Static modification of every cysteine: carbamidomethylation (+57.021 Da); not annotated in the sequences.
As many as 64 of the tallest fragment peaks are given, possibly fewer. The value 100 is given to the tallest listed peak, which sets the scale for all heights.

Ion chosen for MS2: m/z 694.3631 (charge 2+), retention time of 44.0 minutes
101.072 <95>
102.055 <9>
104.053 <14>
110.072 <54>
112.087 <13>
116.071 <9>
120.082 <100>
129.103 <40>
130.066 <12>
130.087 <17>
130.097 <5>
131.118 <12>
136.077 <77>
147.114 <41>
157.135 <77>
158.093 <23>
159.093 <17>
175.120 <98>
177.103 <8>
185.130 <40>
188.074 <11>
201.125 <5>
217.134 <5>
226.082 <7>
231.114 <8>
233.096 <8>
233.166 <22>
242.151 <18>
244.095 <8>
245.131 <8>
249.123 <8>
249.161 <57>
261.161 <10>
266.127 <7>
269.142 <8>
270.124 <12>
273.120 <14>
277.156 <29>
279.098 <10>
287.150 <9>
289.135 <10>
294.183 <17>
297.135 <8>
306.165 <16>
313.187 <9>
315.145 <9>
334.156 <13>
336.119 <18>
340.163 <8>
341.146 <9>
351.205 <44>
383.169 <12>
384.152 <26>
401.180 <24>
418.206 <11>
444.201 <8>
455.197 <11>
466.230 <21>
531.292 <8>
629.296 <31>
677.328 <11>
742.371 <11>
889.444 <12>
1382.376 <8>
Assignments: 101.072: imm Q, 120.082: imm F, 129.103: y1-H2O, 130.087: y1-NH3, 136.077: imm Y, 147.114: y1, 157.135: a2, 159.093: imm W, 185.130: b2, 233.166: internal FI-CO, 242.151: internal LQ, 261.161: internal FI, 277.156: y2-NH3, 279.098: internal YD, 294.183: y2, 313.187: b3, 315.145: y5++, 334.156: internal WF, 336.119: internal YDG, 351.205: y3, 466.230: y4, 629.296: y5, 742.371: y6, 889.444: y7
Top candidate: ALQWFIYDGFK, 0.99
Modifications: none; Chemical formula: C70H94N14O16; Calculated monoisotopic mass: 1386.6972 Da; Mass error: +10.4 ppm; Matched intensity: 56%; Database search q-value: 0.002; Termini: one end was not made by the enzyme

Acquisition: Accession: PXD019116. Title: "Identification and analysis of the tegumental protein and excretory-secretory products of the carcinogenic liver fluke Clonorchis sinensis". The study covers Rattus norvegicus and Clonorchis sinensis. Experimental condition: time: adult stage. Enzymatic digestion was performed using trypsin. For these measurements the instrument was LTQ Orbitrap Elite.